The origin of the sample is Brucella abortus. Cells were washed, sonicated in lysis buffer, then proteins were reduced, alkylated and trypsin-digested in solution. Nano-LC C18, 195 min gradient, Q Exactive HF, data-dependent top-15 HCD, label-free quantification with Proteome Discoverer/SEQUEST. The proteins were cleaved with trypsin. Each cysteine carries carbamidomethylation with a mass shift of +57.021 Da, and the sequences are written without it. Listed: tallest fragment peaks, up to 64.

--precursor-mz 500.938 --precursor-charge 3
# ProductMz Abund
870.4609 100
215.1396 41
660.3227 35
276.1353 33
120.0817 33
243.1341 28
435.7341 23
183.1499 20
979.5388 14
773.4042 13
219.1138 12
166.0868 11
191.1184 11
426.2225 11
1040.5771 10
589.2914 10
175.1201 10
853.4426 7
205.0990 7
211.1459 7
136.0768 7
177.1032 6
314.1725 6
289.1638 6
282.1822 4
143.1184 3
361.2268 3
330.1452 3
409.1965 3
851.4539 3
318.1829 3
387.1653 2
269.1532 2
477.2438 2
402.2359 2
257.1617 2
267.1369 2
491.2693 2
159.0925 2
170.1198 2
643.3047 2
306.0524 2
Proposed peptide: IEAFGLPIAYHNR, secure, 99%
Molecular formula: C70H105N19O18 | Backbone bonds with an ion: 10 of 12 | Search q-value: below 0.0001 | From protein: D-isomer specific 2-hydroxyacid dehydrogenase family protein (BruAb2_0251, Q579J7) | Organism: Brucella abortus
Peak labels: {"y1": 175.1201, "y2": 289.1638, "y3": 426.2225, "y4": 589.2914, "y5": 660.3227, "y6": 773.4042, "y7": 870.4609, "y7++": 435.7341, "y9": 1040.5771, "b2": 243.1341, "b3": 314.1725, "y3-NH3": 409.1965, "y3-NH3++": 205.0990, "y5-NH3": 643.3047, "y7-NH3": 853.4426, "a2": 215.1396, "internal LP-CO": 183.1499, "internal AF-CO": 191.1184, "internal LP": 211.1459, "internal AF": 219.1138, "internal AFG": 276.1353, "internal PIA": 282.1822, "internal FGL": 318.1829, "imm(F)": 120.0817, "imm(Y)": 136.0768}